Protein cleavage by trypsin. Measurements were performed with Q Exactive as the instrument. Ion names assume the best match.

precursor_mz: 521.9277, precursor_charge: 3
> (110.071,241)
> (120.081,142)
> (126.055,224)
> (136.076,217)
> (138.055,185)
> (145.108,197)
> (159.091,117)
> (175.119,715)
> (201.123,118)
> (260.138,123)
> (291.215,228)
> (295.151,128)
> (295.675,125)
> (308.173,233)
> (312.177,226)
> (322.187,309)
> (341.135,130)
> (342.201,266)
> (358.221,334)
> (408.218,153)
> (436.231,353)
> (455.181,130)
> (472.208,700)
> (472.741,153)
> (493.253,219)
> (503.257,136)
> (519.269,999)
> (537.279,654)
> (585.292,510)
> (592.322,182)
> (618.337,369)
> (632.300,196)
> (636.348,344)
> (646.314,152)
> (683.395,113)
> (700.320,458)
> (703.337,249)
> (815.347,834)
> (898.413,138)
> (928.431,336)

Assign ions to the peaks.
  110.071 Imm-H
  136.076 Imm-Y
  145.108 intact tag
  175.119 y1
  201.123 TV internal
  295.151 y2-NH3
  308.173 b1
  312.177 y2
  436.231 b2
  455.181 y3-NH3
  472.208 y3
  519.269 b3-H2O
  537.279 b3
  585.292 y4
  618.337 b4-H2O
  636.348 b4
  700.320 y5
  815.347 y6
  928.431 y7

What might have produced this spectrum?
{"(+144.10)-YQTVIDDIC(+57.02)HR": "99%"}

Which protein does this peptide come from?
Squalene synthase (Fdft1, P53798), residues 139 to 149.

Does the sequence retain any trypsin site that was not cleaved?
There are none.

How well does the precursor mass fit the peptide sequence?
The expected m/z is 521.9284, making the error -1.3 ppm.

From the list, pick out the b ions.
b1, b2, b3 and b4.